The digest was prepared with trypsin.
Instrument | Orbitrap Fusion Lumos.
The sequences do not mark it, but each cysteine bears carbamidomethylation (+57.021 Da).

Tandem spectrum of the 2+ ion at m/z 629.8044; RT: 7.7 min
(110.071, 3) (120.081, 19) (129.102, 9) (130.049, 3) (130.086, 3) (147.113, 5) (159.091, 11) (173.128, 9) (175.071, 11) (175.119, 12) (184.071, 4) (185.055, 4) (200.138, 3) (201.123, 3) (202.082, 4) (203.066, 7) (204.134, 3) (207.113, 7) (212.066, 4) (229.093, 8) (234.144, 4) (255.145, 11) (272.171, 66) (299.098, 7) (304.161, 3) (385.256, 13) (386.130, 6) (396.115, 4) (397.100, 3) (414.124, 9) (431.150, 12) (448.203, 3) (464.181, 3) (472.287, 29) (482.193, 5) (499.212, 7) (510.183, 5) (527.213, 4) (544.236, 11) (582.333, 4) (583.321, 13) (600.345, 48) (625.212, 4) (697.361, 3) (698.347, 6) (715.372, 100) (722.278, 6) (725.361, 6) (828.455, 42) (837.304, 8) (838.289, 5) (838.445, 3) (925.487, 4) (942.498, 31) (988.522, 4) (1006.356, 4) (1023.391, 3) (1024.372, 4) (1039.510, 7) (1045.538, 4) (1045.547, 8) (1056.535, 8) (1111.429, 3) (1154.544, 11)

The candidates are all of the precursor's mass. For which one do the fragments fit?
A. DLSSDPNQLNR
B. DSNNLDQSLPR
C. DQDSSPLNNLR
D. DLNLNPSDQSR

Answer: B, DSNNLDQSLPR. The counts of b and y ions that match are 1 for A, 12 for B, 1 for C and 1 for D.

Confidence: high
Ion assignments:
int. SL-CO	173.128
a2	175.071
y1	175.119
int. SN-H2O	184.071
b2-H2O	185.055
int. SL	201.123
int. SN	202.082
b2	203.066
int. NN	229.093
y2-NH3	255.145
y2	272.171
b3-H2O	299.098
y3	385.256
b4-NH3	414.124
b4	431.150
y4	472.287
b5-NH3	527.213
b5	544.236
y5-H2O	582.333
y5-NH3	583.321
y5	600.345
y6-H2O	697.361
y6-NH3	698.347
y6	715.372
y7	828.455
y8	942.498
y9-NH3	1039.510
y9	1056.535